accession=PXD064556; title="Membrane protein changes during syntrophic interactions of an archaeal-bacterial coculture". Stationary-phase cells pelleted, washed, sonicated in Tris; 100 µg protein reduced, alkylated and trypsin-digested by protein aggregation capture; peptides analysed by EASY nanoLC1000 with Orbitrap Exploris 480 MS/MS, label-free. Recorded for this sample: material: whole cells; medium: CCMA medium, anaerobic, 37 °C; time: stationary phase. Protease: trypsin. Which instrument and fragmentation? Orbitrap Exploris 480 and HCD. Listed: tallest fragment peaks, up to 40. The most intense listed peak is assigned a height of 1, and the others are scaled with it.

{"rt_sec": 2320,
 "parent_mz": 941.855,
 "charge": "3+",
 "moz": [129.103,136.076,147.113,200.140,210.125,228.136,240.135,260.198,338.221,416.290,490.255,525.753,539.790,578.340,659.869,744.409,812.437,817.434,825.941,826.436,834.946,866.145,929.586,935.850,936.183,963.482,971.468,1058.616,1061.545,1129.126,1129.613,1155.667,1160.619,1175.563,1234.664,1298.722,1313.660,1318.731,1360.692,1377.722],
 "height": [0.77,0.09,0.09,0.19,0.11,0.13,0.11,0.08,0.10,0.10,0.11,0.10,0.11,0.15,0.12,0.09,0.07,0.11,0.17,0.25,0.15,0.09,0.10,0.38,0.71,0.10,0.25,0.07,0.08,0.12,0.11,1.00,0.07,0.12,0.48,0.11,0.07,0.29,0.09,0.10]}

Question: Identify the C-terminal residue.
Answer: Lysine, i.e. K.

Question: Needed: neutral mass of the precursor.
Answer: Evaluating 3 × (m/z − 1.00728) gives 2822.543 Da.

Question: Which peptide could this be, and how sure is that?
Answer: QVKPNPWEVVAEKYPEGTILEGVIK - high

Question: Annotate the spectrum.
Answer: 129.103 y1-H2O, 136.076 immonium Y, 147.113 y1, 200.140 a2, 210.125 b2-H2O, 228.136 b2, 260.198 y2, 338.221 b3-H2O, 416.290 y4, 490.255 b8^2+, 539.790 b9^2+, 578.340 y11^2+, 659.869 y12^2+, 744.409 b13-H2O^2+, 825.941 b14-H2O^2+, 826.436 b14-NH3^2+, 834.946 b14^2+, 866.145 y23^3+, 935.850 precursor-H2O^3+, 936.183 precursor-NH3^3+, 1058.616 y10, 1061.545 b9-NH3, 1129.126 y20^2+, 1155.667 y11, 1160.619 b10-NH3, 1234.664 y22^2+, 1298.722 y23^2+, 1318.731 y12, 1360.692 b12-NH3, 1377.722 b12